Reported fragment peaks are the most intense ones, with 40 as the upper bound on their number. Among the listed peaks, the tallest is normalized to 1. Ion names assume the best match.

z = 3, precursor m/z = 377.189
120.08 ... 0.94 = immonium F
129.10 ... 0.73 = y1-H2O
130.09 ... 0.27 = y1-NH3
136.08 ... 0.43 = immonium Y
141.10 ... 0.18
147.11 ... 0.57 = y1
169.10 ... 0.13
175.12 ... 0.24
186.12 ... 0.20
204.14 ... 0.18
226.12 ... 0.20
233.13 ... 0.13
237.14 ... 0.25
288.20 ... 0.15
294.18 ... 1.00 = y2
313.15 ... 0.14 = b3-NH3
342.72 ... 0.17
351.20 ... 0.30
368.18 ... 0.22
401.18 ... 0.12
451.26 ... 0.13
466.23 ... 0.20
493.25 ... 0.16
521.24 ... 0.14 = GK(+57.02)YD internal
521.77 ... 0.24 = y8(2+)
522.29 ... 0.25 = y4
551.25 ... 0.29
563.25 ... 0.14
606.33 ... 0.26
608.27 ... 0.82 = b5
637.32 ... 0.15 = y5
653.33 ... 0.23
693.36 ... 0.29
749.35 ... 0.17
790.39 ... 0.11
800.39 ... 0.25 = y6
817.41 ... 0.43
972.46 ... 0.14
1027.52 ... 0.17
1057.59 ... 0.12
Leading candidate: SGK(+57.02)YDLDFK (possible, 45%); alternatively (+57.02)-SGKYDLDFK (unlikely, 30%)
Too few site-determining ions to place the modification firmly.

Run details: The sample was sourced from Homo sapiens. Proteins were digested with trypsin. Measurements were performed with Orbitrap Exploris 480 as the instrument. Multiply charged fragments may be listed at their singly charged m/z, since the data were charge-deconvoluted.